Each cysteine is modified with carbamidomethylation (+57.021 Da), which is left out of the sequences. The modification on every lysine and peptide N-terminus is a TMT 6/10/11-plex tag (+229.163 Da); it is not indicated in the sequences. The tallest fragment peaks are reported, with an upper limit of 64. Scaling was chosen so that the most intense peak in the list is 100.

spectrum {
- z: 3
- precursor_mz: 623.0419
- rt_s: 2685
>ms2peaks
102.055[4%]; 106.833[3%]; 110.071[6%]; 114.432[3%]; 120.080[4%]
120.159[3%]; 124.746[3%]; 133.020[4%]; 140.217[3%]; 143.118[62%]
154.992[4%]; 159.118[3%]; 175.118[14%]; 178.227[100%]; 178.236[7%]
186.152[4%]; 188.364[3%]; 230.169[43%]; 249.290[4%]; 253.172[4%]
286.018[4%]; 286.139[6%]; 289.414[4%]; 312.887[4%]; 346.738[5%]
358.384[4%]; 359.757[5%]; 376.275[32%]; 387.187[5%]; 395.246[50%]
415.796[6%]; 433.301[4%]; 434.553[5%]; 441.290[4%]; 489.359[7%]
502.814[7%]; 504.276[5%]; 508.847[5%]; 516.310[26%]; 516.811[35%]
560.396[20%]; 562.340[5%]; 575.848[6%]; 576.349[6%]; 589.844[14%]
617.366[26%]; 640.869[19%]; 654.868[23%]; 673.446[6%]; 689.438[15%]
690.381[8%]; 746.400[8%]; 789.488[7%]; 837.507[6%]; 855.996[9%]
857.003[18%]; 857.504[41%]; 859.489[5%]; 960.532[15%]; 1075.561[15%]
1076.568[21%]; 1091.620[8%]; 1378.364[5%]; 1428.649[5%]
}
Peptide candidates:
#1 KSDLEFEALK: 0.98
Modifications: only the fixed ones; Formula: C77[13C]12H146N15[15N]3O24; Calculated monoisotopic mass: 1866.1071 Da; Share of listed intensity explained: 31%; Bonds covered: 6 of 9; Protein's organism: Rattus norvegicus; Residues whose order the peaks leave open: K1-D3, L4-E5
Marked peaks:
mz,ion
102.055,imm. E
120.080,imm. F
230.169,whole tag
376.275,y1
395.246,b3++
489.359,y2
516.310,b5++
560.396,y3
589.844,b6++
617.366,p-NH3+++
689.438,y4
789.488,b3

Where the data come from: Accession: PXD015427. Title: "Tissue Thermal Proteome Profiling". Organism of origin: Rattus norvegicus. Proteins were digested with trypsin. The measurements used Q Exactive as the mass spectrometer and HCD for fragmentation.